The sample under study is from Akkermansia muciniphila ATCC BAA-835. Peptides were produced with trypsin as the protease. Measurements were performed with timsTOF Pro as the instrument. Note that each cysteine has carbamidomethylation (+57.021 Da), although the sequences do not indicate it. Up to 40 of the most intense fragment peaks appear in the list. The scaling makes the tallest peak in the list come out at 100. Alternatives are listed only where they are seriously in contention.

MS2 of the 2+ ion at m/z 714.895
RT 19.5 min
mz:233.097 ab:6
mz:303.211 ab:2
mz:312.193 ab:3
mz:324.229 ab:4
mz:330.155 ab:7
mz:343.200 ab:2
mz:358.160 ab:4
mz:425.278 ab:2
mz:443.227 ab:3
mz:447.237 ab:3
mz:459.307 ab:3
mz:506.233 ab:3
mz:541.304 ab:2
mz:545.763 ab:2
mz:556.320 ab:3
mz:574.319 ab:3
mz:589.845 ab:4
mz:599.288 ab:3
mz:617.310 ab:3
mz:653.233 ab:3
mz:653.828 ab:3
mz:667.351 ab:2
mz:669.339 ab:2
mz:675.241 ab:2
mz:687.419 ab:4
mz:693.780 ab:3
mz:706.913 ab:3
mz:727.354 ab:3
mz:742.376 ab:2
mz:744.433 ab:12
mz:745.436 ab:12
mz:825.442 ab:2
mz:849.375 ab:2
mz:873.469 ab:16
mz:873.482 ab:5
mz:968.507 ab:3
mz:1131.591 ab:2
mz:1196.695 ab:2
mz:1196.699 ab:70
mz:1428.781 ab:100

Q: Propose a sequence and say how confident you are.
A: TMPLLEGLDGVRK
Certainty: near certain, 99%

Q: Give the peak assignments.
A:
b2+: 233.10
y2+: 303.21
internal PLL: 324.23
b3+: 330.16
b4+: 443.23
y4+: 459.31
b5+: 556.32
y11-H2O++: 589.85
b6-H2O+: 667.35
y6+: 687.42
b7+: 742.38
y7+: 744.43
y8+: 873.48
y11+: 1196.70

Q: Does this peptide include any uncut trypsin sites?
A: The chain stayed uncut after R12, which makes 1.